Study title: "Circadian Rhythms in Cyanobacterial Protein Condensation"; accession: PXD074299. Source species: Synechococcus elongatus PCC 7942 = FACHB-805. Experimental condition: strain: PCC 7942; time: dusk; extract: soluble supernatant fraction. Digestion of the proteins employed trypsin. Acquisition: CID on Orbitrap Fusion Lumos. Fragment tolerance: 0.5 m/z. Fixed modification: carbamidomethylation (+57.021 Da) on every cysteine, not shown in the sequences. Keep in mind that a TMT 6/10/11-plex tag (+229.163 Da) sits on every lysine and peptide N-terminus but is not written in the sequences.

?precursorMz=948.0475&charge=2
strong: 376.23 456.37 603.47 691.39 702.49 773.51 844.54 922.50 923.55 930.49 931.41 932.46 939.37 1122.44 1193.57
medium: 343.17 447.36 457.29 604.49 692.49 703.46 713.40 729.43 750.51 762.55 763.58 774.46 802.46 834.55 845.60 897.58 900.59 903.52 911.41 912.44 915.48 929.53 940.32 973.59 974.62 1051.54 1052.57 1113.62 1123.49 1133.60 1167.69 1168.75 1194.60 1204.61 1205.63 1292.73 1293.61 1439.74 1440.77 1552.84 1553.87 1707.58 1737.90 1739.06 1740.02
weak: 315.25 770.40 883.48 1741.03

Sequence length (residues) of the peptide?
Its length is 13 residues.

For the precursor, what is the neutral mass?
The value is 1894.080 Da, the product of (m/z − 1.00728) and 2.

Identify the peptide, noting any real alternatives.
ILFVAAECAPFAK (0.99)

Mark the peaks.
a1: 315.25
b1: 343.17
y1: 376.23
y2: 447.36
b2: 456.37
b2 M+1: 457.29
b3: 603.47
b3 M+1: 604.49
y4: 691.39
y4 M+1: 692.49
b4: 702.49
b4 M+1: 703.46
y5: 762.55
y5 M+1: 763.58
b5: 773.51
b5 M+1: 774.46
b6: 844.54
b6 M+1: 845.60
y6: 922.50
parent-H2O^2: 939.37
b7: 973.59
b7 M+1: 974.62
y7: 1051.54
y7 M+1: 1052.57
y8: 1122.44
y8 M+1: 1123.49
b8: 1133.60
y9: 1193.57
y9 M+1: 1194.60
b9: 1204.61
b9 M+1: 1205.63
y10: 1292.73
y10 M+1: 1293.61
y11: 1439.74
y11 M+1: 1440.77
y12: 1552.84
y12 M+1: 1553.87

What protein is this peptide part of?
Glycogen synthase (glgA, Q935Y7), residues 3 to 15 (shared; other genes: 1).

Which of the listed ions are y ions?
y1, y2, y4, y5, y6, y7, y8, y9, y10, y11 and y12.

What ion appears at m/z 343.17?
That's b1 at m/z 343.17, in other words the first residue (I), charge 1+.

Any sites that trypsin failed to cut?
Missed sites: 0.